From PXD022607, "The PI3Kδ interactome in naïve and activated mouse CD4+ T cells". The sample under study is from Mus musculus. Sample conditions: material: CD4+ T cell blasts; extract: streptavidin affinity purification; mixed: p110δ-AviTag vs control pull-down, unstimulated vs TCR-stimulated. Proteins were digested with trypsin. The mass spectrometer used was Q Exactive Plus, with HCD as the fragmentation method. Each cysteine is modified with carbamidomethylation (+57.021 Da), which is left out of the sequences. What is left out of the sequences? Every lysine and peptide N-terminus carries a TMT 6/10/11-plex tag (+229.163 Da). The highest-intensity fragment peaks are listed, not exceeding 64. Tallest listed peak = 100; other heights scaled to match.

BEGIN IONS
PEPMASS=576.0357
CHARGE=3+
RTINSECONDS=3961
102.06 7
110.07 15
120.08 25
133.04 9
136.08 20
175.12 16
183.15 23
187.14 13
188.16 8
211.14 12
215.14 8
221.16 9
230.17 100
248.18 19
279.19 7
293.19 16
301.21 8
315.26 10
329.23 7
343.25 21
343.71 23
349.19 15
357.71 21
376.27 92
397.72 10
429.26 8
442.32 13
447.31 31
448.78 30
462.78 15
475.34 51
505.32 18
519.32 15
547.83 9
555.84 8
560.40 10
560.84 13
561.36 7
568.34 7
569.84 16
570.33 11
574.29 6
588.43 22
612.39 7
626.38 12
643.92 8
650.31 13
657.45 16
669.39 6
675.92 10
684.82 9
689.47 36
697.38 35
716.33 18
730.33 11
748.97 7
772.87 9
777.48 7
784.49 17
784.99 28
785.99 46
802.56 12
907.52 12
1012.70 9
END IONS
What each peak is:
376.27: y1
475.34: y2
588.43: y3
689.47: y4
802.56: y5
1012.70: y7
301.21: b1
429.26: b2
293.19: b3^2+
357.71: b4^2+
462.78: b6^2+
519.32: b7^2+
569.84: b8^2+
626.38: b9^2+
675.92: b10^2+
568.34: b3-NH3
697.38: b4-NH3
349.19: b4-NH3^2+
397.72: b5-NH3^2+
907.52: b6-NH3
560.84: b8-H2O^2+
102.06: imm. E
230.17: cleaved tag
Shortlist:
1. AQREPLLTLVK - very strong, 99%
Molecular formula: C73[13C]8H142N18[15N]2O20 | Mass error: -3.8 ppm | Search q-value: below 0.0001 | Protein's organism: Mus musculus | Neutral mass: 1725.085 Da | Residues whose order the peaks leave open: P5-L6